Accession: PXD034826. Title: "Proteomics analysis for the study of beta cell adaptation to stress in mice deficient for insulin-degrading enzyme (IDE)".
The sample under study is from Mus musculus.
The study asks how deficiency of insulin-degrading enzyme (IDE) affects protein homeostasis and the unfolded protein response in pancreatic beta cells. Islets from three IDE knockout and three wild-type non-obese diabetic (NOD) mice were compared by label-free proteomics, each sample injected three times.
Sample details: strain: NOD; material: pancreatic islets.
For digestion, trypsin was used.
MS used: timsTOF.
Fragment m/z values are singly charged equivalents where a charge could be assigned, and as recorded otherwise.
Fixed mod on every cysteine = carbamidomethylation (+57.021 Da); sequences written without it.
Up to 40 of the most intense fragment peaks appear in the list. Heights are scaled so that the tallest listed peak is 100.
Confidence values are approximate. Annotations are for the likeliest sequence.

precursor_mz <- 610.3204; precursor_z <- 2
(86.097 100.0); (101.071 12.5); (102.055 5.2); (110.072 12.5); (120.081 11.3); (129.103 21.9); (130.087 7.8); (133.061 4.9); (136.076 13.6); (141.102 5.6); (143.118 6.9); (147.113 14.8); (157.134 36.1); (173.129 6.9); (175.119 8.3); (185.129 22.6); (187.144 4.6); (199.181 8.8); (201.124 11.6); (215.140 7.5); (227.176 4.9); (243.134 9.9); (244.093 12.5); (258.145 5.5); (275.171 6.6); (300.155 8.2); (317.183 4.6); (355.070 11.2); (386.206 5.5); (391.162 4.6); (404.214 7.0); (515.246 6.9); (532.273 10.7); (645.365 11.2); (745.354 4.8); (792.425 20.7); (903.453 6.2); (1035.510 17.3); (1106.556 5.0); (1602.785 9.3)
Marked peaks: 147.113 -> y1 | 275.171 -> y2 | 404.214 -> y3 | 532.273 -> y4 | 792.425 -> y6 | 1035.510 -> y8 | 1106.556 -> y9 | 185.129 -> b2 | 300.155 -> b3 | 129.103 -> y1-18 | 130.087 -> y1-17 | 258.145 -> y2-17 | 386.206 -> y3-18 | 515.246 -> y4-17 | 903.453 -> y7-17 | 157.134 -> a2 | 244.093 -> int DQ | 391.162 -> int DQF | 86.097 -> immonium L/I | 101.071 -> immonium Q | 102.055 -> immonium E | 120.081 -> immonium F
Peptide: LADQFLQEQK [secure, 99%]
Calculated mass: 1218.6245 Da
Precursor error: +1.5 ppm
Explained intensity: 70%
Cleavages seen: 8 of 9
Source protein: Protein GOLM2 (Golm2, Q6P2L7)
Measured neutral mass: 1218.626 Da
Residues the ladder does not order: F5-L6